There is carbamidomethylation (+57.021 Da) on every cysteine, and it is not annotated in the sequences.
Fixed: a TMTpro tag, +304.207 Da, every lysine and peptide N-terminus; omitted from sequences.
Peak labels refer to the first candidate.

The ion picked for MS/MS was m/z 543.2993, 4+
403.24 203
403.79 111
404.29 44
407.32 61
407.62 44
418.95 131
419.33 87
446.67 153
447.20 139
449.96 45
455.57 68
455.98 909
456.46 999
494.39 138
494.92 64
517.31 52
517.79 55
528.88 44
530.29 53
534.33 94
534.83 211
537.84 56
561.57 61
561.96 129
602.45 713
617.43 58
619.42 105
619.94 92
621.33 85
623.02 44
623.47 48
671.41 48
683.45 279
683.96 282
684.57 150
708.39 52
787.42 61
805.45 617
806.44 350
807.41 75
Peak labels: 403.24 (y7++); 455.98 (b6+++); 494.39 (b3++); 534.33 (y4); 619.42 (b5++); 621.33 (y5); 683.45 (b6++); 708.39 (y6); 805.45 (y7); 806.44 (y7 M+1)
Likeliest peptide: HKISYQPSSTEER
Est. probability: 0.99
Mods: only the fixed ones
Error: +0.3 ppm
Share of listed intensity explained: 40%
Backbone bonds with an ion: 6 of 12
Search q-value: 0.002
Observed mass: 2169.168 Da

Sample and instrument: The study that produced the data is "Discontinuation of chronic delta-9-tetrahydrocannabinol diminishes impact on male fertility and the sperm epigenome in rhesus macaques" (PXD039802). The sample derives from Macaca mulatta. The digest was prepared with trypsin. The data come from Orbitrap Fusion. Fragment tolerance: 0.5 m/z.